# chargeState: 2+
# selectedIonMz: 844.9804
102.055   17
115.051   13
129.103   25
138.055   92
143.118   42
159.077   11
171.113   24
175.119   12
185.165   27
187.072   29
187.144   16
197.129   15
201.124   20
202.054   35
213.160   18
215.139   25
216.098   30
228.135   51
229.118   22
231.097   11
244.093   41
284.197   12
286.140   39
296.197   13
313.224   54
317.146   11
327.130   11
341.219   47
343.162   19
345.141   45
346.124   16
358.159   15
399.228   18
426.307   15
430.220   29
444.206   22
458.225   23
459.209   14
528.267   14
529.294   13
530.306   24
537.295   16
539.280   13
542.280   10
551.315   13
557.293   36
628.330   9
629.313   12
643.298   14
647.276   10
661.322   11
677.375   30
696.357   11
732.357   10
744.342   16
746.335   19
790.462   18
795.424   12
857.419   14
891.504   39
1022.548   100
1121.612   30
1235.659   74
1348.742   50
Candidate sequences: {"GLGIINVMTLFGAGAVR": 0.99}
Molecular formula: C76H129N21O20S
Calculated mass: 1687.9443 Da
Precursor mass error: +1.1 ppm
Intensity explained: 39%
Bonds covered: 11 of 16
Annotated peaks: y(10)+ (1022.548), y(12)+ (1235.659), a(4)+ (313.224), b(3)+ (228.135), y(13)+ (1348.742), b(4)+ (341.219), a(2)+ (143.118), y(9)+ (891.504), y(11)+ (1121.612), y(7)+ (677.375), b(2)+ (171.113), y(6)+ (530.306), y(8)+ (790.462), b(6)-NH3+ (551.315), y(1)+ (175.119), int(LGI) (284.197)

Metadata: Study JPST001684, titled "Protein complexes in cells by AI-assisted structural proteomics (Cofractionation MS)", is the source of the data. Species of origin: Bacillus subtilis subsp. subtilis str. 168. Conditions of this sample: strain: 168. The sample was digested using trypsin. Recorded on Q Exactive.